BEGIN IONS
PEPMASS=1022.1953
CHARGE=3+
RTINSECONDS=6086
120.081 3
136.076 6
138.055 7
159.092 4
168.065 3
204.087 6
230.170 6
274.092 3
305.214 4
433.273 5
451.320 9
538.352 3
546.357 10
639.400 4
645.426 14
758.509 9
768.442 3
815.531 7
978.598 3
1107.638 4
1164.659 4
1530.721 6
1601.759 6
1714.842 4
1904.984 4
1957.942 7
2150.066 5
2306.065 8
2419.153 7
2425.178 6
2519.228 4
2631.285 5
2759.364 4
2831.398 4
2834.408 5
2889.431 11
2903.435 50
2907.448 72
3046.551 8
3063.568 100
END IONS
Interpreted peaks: -
Call: unidentified
Measured neutral mass: 3063.564 Da

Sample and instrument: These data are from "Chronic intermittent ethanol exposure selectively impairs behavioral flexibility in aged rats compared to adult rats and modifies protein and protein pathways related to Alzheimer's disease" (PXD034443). Organism of origin: Rattus norvegicus. The sample: material: hippocampus; time: young adult (8 weeks old at start); tmt mix: ethanol gavage and water gavage rats; fraction: 14. Enzyme: trypsin. The measurements were made on Q Exactive HF.